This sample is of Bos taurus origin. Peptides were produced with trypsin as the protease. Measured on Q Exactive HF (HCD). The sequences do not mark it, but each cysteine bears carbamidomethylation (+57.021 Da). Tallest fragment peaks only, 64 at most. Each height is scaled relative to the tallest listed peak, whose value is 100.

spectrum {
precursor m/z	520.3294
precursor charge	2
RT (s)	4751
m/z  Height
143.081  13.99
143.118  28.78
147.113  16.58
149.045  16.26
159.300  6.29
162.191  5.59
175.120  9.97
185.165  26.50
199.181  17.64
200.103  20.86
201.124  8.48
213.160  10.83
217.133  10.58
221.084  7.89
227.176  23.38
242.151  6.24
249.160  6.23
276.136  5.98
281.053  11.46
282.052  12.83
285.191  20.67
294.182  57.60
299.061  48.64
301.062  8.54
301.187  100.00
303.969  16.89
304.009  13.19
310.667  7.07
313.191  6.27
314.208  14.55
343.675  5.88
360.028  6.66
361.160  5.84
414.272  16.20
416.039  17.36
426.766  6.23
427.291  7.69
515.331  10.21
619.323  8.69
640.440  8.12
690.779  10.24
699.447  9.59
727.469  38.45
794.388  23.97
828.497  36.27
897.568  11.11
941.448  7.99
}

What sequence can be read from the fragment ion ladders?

Precursor m/z 520.3294, charge 2+, neutral mass 1038.644 Da.

Starting from water plus a proton (19.018), the y series reads from the C-terminus:
y1 147.113: +128.095 = K
y3 301.187: +154.074 = tentatively G + P, order unknown
y4 414.272: +113.085 = L/I
y6 640.440: +226.168 = a mass that would fit L/I + L/I
y7 727.469: +87.029 = S
y9 897.568: +170.099 = tentatively A + V, or G + L/I, order unknown
Taking the last y ion from MH+ leaves 142.08 = a mass that would fit A + A

b ladder, starting at 1.007 for a proton, read from the N-terminus:
b2 143.081: +142.074 = a mass that would fit A + A
b3 200.103: +57.022 = G
b4 313.191: +113.088 = L/I

That gives [142.074 Da]GLS[226.168 Da]L[154.074 Da]K; these steps do not settle the rest. I and L are not distinguished.

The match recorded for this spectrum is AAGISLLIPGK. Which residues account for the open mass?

142.074 = AA (calculated 142.074)
226.168 = LL (calculated 226.168)
154.074 = PG (calculated 154.074)
Whole peptide: calculated 1038.644 Da, measured 1038.644.

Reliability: near certain, 99%
Peaks accounted for: 147.11 = y1; 301.19 = y3; 414.27 = y4; 640.44 = y6; 727.47 = y7; 897.57 = y9; 143.08 = b2; 200.10 = b3; 313.19 = b4; 285.19 = a4; 242.15 = internal AGI; 314.21 = internal ISL; 427.29 = internal ISLL